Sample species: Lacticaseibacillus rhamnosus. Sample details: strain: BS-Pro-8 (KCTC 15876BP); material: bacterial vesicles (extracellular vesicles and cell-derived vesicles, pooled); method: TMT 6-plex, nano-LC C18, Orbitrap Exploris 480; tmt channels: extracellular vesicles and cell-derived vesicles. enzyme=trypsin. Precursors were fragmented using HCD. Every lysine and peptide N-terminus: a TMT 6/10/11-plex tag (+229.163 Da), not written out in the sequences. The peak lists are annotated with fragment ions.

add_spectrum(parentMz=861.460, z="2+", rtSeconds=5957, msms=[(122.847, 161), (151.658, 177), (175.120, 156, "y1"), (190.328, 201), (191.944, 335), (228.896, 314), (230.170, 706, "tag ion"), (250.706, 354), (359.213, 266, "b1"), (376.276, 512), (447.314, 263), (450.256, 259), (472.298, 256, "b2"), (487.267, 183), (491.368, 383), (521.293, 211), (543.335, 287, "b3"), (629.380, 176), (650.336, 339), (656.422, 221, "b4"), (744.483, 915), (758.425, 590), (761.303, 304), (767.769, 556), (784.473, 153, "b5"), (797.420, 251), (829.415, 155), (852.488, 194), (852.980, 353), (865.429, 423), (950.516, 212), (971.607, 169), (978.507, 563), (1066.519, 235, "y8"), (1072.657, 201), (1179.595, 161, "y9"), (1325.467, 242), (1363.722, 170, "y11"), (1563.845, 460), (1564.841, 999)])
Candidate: ELAIQTQEELYR
Posterior probability: 90%
Mods: only the fixed ones | Elemental formula: C73[13C]4H125N18[15N]O25 | Theoretical neutral mass: 1720.9199 Da | Explained intensity: 20% | Source protein: DEAD-box ATP-dependent RNA helicase CshA (cshA, A0A0D6U556) | Protein positions: 80-91 | Protein's organism: Lacticaseibacillus rhamnosus | Measured neutral mass: 1720.905 Da | Order not fixed by the main ion series: T6-Y11
Likely also present: GYAETNLPSIAK [z=2] - y1 376.276, y2 447.314, b2 450.256, b3 521.293, b4 650.336, y5 744.483, b6 865.429, y7 971.607, b7 978.507, y8 1072.657